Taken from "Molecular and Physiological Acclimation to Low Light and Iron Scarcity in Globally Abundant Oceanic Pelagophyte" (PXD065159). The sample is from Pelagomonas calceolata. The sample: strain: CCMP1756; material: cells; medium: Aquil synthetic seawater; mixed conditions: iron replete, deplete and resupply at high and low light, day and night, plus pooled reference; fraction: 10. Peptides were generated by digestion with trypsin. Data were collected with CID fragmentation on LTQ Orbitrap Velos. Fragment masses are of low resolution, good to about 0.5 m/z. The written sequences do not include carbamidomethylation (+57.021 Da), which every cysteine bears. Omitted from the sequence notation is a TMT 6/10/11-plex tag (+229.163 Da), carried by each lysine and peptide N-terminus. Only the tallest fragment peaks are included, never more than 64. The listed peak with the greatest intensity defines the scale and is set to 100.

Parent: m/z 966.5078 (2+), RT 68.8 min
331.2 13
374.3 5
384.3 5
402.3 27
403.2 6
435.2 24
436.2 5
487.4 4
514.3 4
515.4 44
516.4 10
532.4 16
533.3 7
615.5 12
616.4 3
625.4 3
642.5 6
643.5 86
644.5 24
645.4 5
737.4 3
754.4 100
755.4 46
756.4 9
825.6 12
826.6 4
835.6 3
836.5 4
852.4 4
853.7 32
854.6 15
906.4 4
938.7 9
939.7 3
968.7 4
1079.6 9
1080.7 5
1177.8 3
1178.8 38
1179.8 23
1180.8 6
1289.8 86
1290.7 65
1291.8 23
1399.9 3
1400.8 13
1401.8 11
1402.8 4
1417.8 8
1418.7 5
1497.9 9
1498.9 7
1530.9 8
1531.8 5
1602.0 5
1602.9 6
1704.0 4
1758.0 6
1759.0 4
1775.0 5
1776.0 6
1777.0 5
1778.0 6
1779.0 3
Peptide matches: {"TALQPLLPDGFDMER": "near certain, 98%"}
PTMs: only the fixed ones; Chemical formula: C83[13C]4H139N20[15N]O26S; Theoretical neutral mass: 1931.0025 Da; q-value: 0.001; Precursor neutral mass: 1931.001 Da
Interpreted peaks:
331.2 13 b1
374.3 5 a2
384.3 5 b2-H2O
402.3 27 b2
403.2 6 b2 iso1
435.2 24 y3
436.2 5 y3 iso1
487.4 4 a3
514.3 4 ?
515.4 44 b3
516.4 10 b3 iso1
532.4 16 ?
533.3 7 ?
615.5 12 a4
616.4 3 ?
625.4 3 b4-H2O
642.5 6 ?
643.5 86 b4
644.5 24 b4 iso1
645.4 5 ?
737.4 3 y6-NH3
754.4 100 y6
755.4 46 y6 iso1
756.4 9 ?
825.6 12 a6
826.6 4 ?
835.6 3 b6-H2O
836.5 4 b6-NH3
852.4 4 y7-NH3
853.7 32 b6
854.6 15 b6 iso1
906.4 4 ?
938.7 9 a7
939.7 3 ?
968.7 4 ?
1079.6 9 y9
1080.7 5 y9 iso1
1177.8 3 ?
1178.8 38 b9
1179.8 23 b9 iso1
1180.8 6 ?
1289.8 86 y11
1290.7 65 y11 iso1
1291.8 23 ?
1399.9 3 y12-H2O
1400.8 13 y12-NH3
1401.8 11 y12-NH3 iso1
1402.8 4 ?
1417.8 8 y12
1418.7 5 y12 iso1
1497.9 9 b12
1498.9 7 b12 iso1
1530.9 8 y13
1531.8 5 y13 iso1
1602.0 5 y14
1602.9 6 y14 iso1
1704.0 4 ?
1758.0 6 b14
1759.0 4 b14 iso1
1775.0 5 ?
1776.0 6 ?
1777.0 5 ?
1778.0 6 ?
1779.0 3 ?